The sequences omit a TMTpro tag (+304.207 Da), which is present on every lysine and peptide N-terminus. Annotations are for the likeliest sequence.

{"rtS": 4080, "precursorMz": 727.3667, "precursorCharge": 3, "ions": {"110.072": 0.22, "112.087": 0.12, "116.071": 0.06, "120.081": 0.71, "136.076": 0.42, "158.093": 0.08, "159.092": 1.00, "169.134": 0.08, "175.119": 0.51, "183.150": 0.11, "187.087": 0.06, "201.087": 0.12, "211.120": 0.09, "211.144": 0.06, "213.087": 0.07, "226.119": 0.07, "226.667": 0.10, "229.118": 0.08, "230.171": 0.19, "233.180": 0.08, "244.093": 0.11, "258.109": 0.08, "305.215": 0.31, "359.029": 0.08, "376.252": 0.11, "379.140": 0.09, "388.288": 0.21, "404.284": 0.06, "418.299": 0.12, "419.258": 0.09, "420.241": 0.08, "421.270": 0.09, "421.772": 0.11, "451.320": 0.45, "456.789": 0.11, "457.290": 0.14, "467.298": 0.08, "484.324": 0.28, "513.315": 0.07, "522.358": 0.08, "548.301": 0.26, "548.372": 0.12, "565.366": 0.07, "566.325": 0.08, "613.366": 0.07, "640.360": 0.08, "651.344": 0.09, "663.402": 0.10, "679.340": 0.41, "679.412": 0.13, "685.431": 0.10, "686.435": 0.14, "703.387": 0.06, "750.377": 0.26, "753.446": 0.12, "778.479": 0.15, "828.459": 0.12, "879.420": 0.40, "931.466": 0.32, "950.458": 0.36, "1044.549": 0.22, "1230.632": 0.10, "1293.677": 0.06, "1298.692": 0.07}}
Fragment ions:
- y1, 175.119
- y4, 484.324
- y5, 613.366
- y7, 828.459
- y8, 931.466
- y9, 1044.549
- y10, 1230.632
- b1, 420.241
- b3, 548.301
- b4, 679.340
- b5, 750.377
- b6, 879.420
- b7, 950.458
- y1-NH3, 158.093
- y4-NH3, 467.298
- a4, 651.344
- PL-CO internal, 183.150
- AE internal, 201.087
- PL internal, 211.144
- QE internal, 258.109
- imm. R-NH3, 112.087
- imm. W, 159.092
- tag ion, 305.215
First choice: DAGMAEAWLCSQEPLVR
Match probability: 99%
Mods: only the fixed ones
Precursor mass error: +2.6 ppm
Explained intensity: 50%
Neutral mass: 2179.078 Da
Residues whose order the peaks leave open: A2-G3, S11-Q12, P14-V16

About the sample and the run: Sample species: Homo sapiens. Digest: trypsin. The instrument in this experiment was Orbitrap Exploris 480; ions were fragmented by HCD.